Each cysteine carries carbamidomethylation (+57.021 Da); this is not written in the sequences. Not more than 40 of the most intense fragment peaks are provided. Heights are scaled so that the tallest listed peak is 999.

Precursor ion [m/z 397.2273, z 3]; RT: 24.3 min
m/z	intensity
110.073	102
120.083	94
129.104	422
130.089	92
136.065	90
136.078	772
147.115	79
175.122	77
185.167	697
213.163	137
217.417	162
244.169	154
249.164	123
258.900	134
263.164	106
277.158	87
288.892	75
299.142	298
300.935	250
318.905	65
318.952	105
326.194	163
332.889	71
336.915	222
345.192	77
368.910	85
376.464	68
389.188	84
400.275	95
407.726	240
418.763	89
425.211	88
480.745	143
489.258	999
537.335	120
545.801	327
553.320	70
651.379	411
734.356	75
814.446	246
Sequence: VIYYNHRPK, 99%
Modifications: none | Elemental formula: C56H84N16O13 | Explained intensity: 69% | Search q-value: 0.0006
Interpreted peaks:
ion	m/z
immonium H	110.073
y(1)-H2O	129.104
y(1)-NH3	130.089
immonium Y	136.078
y(1)	147.115
a(2)	185.167
b(2)	213.163
y(2)	244.169
int(IY-CO)	249.164
int(IY)	277.158
y(5) 2+	326.194
y(3)	400.275
y(6) 2+	407.726
y(7)-NH3 2+	480.745
y(7) 2+	489.258
y(4)	537.335
y(8) 2+	545.801
y(5)	651.379
y(6)	814.446

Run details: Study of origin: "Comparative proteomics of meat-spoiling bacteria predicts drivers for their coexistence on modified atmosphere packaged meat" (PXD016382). Five meat-spoiling bacteria (Brochothrix thermosphacta and four lactic acid bacteria of the genera Carnobacterium and Leuconostoc) were grown in a meat simulation medium under constant aeration with air, 100% N2, 30% CO2/70% O2 or 30% CO2/70% N2. The study asks how oxygen and carbon dioxide reshape each species' proteome, using label-free quantitative proteomics of exponential-phase cells from triplicate cultures. The sample: material: bacterial cells; medium: meat simulation medium; time: exponential growth phase. The proteins underwent trypsin digestion. Recorded with HCD fragmentation (instrument: Q Exactive HF-X).